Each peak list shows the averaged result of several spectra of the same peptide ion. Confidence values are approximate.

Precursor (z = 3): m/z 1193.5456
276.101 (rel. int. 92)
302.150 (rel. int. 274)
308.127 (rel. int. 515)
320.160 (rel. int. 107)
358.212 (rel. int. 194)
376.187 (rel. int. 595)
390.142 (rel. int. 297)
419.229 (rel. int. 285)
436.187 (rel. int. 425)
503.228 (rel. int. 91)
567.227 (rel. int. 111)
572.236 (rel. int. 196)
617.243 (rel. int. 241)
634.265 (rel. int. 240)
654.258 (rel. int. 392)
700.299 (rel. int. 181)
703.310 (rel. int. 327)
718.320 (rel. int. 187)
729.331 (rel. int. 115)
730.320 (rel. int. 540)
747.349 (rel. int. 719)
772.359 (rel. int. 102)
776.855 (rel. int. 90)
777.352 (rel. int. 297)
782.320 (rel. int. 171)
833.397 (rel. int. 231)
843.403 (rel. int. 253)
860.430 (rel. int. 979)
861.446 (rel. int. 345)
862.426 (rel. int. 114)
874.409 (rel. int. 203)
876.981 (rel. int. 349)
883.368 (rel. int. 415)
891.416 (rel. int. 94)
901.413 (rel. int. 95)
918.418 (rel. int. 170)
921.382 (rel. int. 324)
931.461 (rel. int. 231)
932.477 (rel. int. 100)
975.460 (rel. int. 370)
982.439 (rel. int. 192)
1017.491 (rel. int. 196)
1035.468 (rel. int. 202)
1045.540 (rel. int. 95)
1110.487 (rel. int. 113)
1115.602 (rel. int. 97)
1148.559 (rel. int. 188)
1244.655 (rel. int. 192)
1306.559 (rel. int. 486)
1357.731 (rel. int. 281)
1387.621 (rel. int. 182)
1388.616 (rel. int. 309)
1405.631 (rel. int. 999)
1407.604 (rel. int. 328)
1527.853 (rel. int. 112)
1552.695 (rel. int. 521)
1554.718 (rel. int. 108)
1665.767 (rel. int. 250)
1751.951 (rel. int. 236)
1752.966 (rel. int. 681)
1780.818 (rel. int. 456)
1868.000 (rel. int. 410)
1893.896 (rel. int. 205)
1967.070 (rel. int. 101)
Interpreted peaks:
y3 +AAM(ox): 308.127
y4 +Q: 436.187
y5 +M: 567.227
y6 +S: 654.258
b3 +SGM: 276.101
b4 +N: 390.142
b6 +PF: 634.265
b7 +L: 747.349
b8 +L: 860.430
b9 +D: 975.460
b12 +SED: 1306.559
b13 +V: 1405.631
b14 +F: 1552.695
b15 +I: 1665.767
b16 +D: 1780.818
b17 +L: 1893.896
y5-CH4SO: 503.228
y15-CH4SO: 1407.604
b6-NH3: 617.243
b7-H2O: 729.331
b7-NH3: 730.320
b8-NH3: 843.403
b13-H2O: 1387.621
b13-NH3: 1388.616
internal-PFL: 358.212
internal-FID: 376.187
b8 13C: 861.446
Candidate peptides:
#1 SGMNPFLLDSEDVFIDLLTDSGTGAVTQ(deam)SMQAAM(ox): 0.90
Elemental formula: C152H240N36O57S3 | Monoisotopic mass: 3577.6150 Da | Intensity explained: 57%

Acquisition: The sample analysed here came from Escherichia coli. Fragmentation by HCD.